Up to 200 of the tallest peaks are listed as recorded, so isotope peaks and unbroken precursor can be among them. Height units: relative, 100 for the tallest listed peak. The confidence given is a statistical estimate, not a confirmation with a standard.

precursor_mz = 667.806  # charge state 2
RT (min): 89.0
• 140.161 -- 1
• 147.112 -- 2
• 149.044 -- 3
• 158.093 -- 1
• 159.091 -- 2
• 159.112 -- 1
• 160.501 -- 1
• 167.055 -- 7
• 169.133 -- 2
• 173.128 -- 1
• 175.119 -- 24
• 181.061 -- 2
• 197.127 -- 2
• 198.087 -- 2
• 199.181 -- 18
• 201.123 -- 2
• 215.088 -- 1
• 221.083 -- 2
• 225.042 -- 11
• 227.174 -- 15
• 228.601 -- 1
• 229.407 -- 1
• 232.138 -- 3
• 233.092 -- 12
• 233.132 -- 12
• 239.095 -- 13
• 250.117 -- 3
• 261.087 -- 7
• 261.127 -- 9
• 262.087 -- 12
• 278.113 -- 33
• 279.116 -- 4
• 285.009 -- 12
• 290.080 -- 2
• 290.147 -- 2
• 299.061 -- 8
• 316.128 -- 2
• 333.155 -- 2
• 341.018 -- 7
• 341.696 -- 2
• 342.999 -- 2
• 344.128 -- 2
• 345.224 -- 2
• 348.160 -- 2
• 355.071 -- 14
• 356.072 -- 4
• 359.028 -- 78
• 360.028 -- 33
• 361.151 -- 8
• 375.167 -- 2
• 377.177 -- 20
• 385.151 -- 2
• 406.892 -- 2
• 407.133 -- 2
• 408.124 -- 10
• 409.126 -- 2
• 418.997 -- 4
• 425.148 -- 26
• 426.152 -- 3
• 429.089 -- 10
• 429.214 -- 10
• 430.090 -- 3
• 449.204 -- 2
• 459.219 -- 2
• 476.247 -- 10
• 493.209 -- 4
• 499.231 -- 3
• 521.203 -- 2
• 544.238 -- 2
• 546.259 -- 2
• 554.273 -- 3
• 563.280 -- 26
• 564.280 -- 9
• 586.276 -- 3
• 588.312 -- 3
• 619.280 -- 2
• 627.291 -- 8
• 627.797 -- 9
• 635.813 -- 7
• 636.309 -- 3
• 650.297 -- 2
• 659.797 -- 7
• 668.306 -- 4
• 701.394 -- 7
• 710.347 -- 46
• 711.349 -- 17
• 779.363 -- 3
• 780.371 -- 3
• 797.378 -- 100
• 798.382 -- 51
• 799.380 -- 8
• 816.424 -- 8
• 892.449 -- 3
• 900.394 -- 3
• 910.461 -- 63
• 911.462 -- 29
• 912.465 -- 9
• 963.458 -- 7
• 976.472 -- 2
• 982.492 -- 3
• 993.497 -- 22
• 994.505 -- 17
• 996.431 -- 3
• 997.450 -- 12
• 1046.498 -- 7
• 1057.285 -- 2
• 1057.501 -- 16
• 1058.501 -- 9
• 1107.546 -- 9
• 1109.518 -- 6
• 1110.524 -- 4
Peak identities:
* 797.378 = y7
* 910.461 = y8
* 798.382 = y7 13C
* 710.347 = y6
* 278.113 = b2
* 911.462 = y8 13C
* 425.148 = b3
* 563.280 = y5
* 175.119 = y1
* 993.497 = y9-CH4SO
* 377.177 = y3
* 711.349 = y6 13C
* 994.505 = y9-CH4SO 13C
* 1057.501 = y9
* 262.087 = int. NM[+15.9949]
* 233.132 = int. M[+15.9949]L-CO
* 408.124 = b3-NH3
* 476.247 = y4
* 1107.546 = y10-CH4SO
* 1058.501 = y9 13C
* 564.280 = y5 13C
* 912.465 = y8 13C2
* 261.127 = int. M[+15.9949]L
* 361.151 = b3-CH4SO
* 799.380 = y7 13C2
* 261.087 = b2-NH3
* 279.116 = b2 13C
* 779.363 = y7-H2O
* 554.273 = y10-CH4SO²⁺
* 780.371 = y7-H2O 13C
* 426.152 = b3 13C
* 892.449 = y8-H2O
* 250.117 = a2
* 586.276 = y10²⁺
* 521.203 = b4-NH3
* 546.259 = y5-NH3
* 290.147 = y2
* 348.160 = int. M[+15.9949]LS
* 409.126 = b3-NH3 13C
* 375.167 = int. NM[+15.9949]L
* 407.133 = b3-H2O
* 459.219 = y4-NH3
* 201.123 = int. LS
* 158.093 = y1-NH3
* 173.128 = int. LS-CO
Match: YNM[+15.9949]LSFSVSDR 99%
Elemental formula: C57H87N15O20S
Share of listed intensity explained: 61%
Bonds covered: 10 of 10
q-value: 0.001
Precursor neutral mass: 1333.597 Da
Residues the ladder does not order: none

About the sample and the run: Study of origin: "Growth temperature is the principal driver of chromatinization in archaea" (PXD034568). Recorded for this sample: organism: Methanomassiliicoccus luminyensis; strain: DSM 25720; material: cells; extract: whole cell extract; time: 10 days growth. Digestion: trypsin. The instrument in this experiment was Q Exactive; ions were fragmented by HCD.